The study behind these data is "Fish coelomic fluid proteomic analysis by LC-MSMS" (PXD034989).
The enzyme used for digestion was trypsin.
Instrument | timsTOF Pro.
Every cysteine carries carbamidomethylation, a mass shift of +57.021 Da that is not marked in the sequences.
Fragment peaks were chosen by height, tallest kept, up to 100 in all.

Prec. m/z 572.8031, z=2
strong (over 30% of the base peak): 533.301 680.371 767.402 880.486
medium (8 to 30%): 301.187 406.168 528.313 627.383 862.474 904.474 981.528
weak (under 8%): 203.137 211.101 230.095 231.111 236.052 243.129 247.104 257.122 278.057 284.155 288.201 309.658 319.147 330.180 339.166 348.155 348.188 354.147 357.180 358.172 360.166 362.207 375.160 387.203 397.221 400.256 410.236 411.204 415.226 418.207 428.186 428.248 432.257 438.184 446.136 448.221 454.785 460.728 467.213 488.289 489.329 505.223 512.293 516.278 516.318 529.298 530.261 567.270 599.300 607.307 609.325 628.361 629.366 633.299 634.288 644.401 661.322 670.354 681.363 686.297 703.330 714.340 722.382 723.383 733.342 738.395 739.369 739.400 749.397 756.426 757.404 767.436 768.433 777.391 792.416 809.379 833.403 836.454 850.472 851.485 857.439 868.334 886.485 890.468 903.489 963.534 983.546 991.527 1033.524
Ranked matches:
#1 YTLSFTGSIR, 0.99
Precursor mass error: -0.7 ppm
Share of listed intensity explained: 49%
Measured neutral mass: 1143.592 Da
Peak assignments: 247.104 [b2-H2O+], 288.201 [y2+], 330.180 [internal-LSF-H2O], 348.188 [internal-LSF], 415.226 [y4-NH3+], 432.257 [y4+], 516.278 [y5-NH3+], 533.301 [y5+], 680.371 [y6+], 749.397 [y7-H2O+], 767.402 [y7+], 862.474 [y8-H2O+], 880.486 [y8+], 963.534 [y9-H2O+], 981.528 [y9+]
Looks chimeric with: LEFEVQVGPK/2 at m/z 573.31, with 301.187 [y3+], 400.256 [y4+], 528.313 [y5+], 627.383 [y6+], 756.426 [y7+], 903.489 [y8+]